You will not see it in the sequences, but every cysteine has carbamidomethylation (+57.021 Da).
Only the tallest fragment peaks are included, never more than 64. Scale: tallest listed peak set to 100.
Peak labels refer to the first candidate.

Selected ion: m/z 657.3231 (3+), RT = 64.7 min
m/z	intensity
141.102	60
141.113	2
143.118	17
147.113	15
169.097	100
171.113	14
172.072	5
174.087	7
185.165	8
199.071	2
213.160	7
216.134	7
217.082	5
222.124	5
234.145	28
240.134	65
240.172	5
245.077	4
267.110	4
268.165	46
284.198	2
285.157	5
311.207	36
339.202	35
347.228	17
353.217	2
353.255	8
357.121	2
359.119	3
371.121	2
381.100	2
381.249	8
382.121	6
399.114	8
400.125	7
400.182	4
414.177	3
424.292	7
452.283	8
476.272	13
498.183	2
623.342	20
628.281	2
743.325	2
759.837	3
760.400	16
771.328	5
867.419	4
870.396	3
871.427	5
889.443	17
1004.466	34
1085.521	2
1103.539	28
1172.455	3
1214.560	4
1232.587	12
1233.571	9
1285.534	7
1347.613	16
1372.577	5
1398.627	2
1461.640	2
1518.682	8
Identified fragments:
147.113  y1 +K
234.145  y2 +S
347.228  y3 +L
476.272  y4 +E
760.400  y6 +HF
889.443  y7 +E
1004.466  y8 +D
1103.539  y9 +V
1232.587  y10 +E
1461.640  y12 +NN(deam)
1518.682  y13 +G
759.837  y13++
169.097  b2 +AP
240.134  b3 +A
339.202  b4 +V
452.283  b5 +L
867.419  b9
1347.613  b13
216.134  y2-H2O
871.427  y7-H2O
1085.521  y9-H2O
1214.560  y10-H2O
222.124  b3-H2O
141.102  a2
311.207  a4
424.292  a5
143.118  internal AV-CO
171.113  internal AV
172.072  internal GN
185.165  internal VL-CO
213.160  internal VL
217.082  internal N(deam)E-CO
245.077  internal N(deam)E
267.110  internal EH
268.165  internal PAV
284.198  internal AVL
285.157  internal LGN
359.119  internal NN(deam)E
381.249  internal PAVL
400.182  internal LGNN(deam)
414.177  internal EHF
Peptide candidates: {"APAVLGNN(deam)EVDEHFELSK": 0.80, "APAVLGN(deam)NEVDEHFELSK": 0.15}
Protein: Alkyl hydroperoxide reductase C (ahpC, P21762) | Protein's organism: Helicobacter pylori | Measured neutral mass: 1968.947 Da

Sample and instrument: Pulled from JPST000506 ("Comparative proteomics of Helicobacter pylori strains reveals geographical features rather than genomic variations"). Recorded for this sample: organism: Helicobacter pylori. Digestion: trypsin.